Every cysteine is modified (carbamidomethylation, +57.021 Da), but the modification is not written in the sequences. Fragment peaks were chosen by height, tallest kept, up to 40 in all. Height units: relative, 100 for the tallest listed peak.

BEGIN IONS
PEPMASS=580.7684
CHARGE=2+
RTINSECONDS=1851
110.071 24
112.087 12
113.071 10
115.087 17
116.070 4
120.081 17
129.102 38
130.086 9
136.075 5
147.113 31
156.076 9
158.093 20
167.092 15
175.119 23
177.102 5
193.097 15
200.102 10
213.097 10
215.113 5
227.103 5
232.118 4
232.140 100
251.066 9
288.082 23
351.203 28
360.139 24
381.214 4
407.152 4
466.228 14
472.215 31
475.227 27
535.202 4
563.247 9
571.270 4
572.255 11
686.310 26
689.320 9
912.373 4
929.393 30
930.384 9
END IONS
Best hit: READVDQDGR
P(correct): 80%
Alternatives: other - 20%
Precursor neutral mass: 1159.522 Da
Assigned peaks: 232.140 y_2+, 472.215 b_4+, 929.393 b_8+, 475.227 y_4+, 686.310 b_6+, 175.119 y_1+, 158.093 y_1-NH3+, 112.087 imm(R-NH3), 572.255 precursor-NH3++, 689.320 y_6+, 215.113 y_2-NH3+, 912.373 b_8-NH3+

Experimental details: This sample is of Homo sapiens origin. Recorded for this sample: material: skin stratum corneum (tape strip); clinical group: actinic keratosis lesion. The protease used was trypsin. Instrument used: Q Exactive. Fragmentation used: HCD.